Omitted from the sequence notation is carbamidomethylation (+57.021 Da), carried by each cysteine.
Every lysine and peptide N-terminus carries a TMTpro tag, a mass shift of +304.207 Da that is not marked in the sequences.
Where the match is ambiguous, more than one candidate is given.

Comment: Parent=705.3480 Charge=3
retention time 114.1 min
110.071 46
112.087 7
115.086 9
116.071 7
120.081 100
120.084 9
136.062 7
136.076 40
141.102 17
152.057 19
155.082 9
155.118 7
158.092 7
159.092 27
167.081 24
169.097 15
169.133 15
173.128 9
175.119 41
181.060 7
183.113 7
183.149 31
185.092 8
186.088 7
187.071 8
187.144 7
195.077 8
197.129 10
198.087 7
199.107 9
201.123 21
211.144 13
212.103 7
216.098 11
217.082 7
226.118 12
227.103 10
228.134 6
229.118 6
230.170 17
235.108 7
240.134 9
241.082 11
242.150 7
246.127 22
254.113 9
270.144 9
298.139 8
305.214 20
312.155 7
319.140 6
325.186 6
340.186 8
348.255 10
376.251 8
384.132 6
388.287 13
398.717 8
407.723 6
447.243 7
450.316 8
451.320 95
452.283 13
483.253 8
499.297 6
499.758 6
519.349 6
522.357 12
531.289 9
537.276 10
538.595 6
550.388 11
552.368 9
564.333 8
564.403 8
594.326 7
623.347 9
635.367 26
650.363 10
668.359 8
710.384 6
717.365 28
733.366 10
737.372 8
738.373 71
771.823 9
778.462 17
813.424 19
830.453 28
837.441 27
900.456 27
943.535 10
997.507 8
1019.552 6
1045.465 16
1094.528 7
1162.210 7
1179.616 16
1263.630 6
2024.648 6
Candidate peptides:
1) FNGDVLS[+79.9663]PSYIQSFR	99%
Chemical formula: C87[13C]7H142N21[15N]2O30P | Monoisotopic mass: 2113.0206 Da | Precursor mass error: +0.7 ppm | From protein: Transmembrane protein 198 (Tmem198, A6JW38) | Location: 308-322 | Taxon: Rattus norvegicus | Measured neutral mass: 2113.022 Da
What each peak is: Imm-R-NH3 112.087, Imm-F 120.081, Imm-Y 136.076, y1-NH3+ 158.092, y1+ 175.119, intact tag 305.214, b1+ 452.283, y4+ 537.276, b3+ 623.347, y5+ 650.363, b4+ 738.373, y6+ 813.424, b5+ 837.441, y7+ 900.456, y8+ 997.507, b7-H3PO4+ 1019.552, y10-H3PO4+ 1179.616

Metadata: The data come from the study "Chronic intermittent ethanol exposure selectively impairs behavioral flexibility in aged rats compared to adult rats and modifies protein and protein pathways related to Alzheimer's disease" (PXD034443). The sample was sourced from Rattus norvegicus. The sample: material: hippocampus; time: young adult (8 weeks old at start); extract: phosphopeptide enrichment; tmt mix: ethanol gavage and water gavage rats; fraction: 10. For digestion, trypsin was used. Note that the instrument was Q Exactive HF.